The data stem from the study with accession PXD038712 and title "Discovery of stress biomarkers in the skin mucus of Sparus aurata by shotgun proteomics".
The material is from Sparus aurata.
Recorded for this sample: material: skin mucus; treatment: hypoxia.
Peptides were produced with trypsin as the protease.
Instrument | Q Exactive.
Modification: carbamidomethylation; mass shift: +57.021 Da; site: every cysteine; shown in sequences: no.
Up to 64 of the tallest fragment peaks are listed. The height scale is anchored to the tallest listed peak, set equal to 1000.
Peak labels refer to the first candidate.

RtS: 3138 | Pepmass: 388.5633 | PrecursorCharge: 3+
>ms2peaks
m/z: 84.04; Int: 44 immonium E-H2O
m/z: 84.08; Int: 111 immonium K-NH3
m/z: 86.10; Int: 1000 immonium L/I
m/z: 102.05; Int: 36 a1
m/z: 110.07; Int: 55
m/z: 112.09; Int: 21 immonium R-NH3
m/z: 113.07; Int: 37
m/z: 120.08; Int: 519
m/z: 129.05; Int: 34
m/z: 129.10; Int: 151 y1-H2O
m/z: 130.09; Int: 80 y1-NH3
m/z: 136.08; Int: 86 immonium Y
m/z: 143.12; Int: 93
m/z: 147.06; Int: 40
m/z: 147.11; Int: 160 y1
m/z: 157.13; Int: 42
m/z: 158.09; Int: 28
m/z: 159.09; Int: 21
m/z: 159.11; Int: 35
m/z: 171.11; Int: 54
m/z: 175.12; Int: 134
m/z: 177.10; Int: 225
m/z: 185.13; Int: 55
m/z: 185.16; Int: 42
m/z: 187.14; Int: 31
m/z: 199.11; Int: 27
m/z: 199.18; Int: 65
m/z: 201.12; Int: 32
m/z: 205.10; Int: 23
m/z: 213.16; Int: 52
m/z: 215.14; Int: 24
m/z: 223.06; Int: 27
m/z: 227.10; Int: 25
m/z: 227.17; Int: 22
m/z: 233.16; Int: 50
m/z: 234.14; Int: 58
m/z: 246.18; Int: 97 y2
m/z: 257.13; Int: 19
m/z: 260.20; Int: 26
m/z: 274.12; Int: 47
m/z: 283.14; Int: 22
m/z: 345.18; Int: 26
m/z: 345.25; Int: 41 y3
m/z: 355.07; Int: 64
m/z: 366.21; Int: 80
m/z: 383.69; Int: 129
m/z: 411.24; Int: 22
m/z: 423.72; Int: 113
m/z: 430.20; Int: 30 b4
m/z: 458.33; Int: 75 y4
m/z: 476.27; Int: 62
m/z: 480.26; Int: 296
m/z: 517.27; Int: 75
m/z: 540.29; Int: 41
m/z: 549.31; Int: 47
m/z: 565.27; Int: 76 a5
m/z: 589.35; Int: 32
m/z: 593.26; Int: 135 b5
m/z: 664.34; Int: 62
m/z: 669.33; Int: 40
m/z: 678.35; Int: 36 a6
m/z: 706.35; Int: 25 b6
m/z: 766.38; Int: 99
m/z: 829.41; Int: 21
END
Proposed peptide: ERGSYILVVK (very likely, 95%)
Mods: none
Molecular formula: C53H90N14O15
Bond coverage: 6 of 9
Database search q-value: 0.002
Protein: Filamin B (FLNB, A0A671XTP3)
Stretches of unproven order: E1-S4